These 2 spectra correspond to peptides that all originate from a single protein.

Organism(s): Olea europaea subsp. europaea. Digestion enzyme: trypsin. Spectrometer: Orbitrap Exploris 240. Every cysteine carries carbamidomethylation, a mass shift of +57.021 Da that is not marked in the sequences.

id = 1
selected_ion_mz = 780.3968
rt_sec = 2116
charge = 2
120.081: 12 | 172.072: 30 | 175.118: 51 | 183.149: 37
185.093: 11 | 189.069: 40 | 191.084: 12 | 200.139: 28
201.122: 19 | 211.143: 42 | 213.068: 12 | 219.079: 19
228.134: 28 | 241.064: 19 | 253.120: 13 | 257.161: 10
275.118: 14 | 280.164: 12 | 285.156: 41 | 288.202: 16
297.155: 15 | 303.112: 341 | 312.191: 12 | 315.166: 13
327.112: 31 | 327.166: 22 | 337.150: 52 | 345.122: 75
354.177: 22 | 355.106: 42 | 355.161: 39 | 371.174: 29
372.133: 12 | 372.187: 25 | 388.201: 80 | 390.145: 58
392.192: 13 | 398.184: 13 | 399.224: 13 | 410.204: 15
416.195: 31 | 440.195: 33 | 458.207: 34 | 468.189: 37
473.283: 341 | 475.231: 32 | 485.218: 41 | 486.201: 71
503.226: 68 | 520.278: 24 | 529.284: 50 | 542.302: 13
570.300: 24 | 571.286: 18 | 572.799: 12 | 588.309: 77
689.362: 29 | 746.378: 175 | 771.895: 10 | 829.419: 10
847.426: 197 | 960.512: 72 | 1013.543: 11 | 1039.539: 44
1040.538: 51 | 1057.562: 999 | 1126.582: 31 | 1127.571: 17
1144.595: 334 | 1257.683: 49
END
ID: MGNLSPLTGTN[Deamidated]GQIR
Conf.: 99%
Interpreted peaks:
ion	m/z
internal GN	172.07
y1	175.12
internal PL-CO	183.15
internal SP	185.09
b2	189.07
internal NL-CO	200.14
internal LS	201.12
internal PL	211.14
internal NL	228.13
a3	275.12
internal GNL	285.16
y2	288.20
internal NLS-H2O	297.16
b3	303.11
internal PLT	312.19
internal NLS	315.17
internal GNLS	372.19
a4	388.20
b4-H2O	398.18
internal SPLT	399.22
b4	416.20
y4	473.28
a5	475.23
b5-H2O	485.22
b5-NH3	486.20
b5	503.23
y10-H2O^2	520.28
y10^2	529.28
y5-NH3	571.29
y11^2	572.80
y5	588.31
y6	689.36
y7	746.38
y8-H2O	829.42
y8	847.43
y9	960.51
y10-NH3	1040.54
y10	1057.56
y11-H2O	1126.58
y11-NH3	1127.57
y11	1144.60
y12	1257.68

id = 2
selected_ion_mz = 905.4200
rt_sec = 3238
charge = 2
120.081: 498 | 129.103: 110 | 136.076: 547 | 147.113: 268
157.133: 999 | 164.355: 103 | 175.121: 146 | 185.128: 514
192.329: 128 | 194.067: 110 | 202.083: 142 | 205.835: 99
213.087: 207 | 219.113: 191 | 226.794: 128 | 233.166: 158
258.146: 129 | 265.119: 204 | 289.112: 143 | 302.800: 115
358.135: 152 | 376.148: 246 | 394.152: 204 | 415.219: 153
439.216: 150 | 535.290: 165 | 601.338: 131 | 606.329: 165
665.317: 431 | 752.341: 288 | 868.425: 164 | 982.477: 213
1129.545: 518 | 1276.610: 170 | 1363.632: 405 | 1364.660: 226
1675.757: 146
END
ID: SSNSASFFNDFASAMVK
Conf.: 90%
Interpreted peaks:
ion	m/z
imm(F)	120.08
y1-H2O	129.10
y1	147.11
b3	289.11
b4-H2O	358.14
b4	376.15
y5	535.29
y6	606.33
y14-H2O^2	752.34
y8	868.43
y9	982.48
y10	1129.55
y11	1276.61
y12	1363.63

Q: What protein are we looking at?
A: Peroxidase (OLEA9_A024386, A0A8S0U4X4).

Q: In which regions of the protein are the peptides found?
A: SSNSASFFNDFASAMVK (317-333), MGNLSPLTGTNGQIR (334-348).

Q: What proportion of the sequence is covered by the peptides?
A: Of 355 residues, they cover 32 (9%).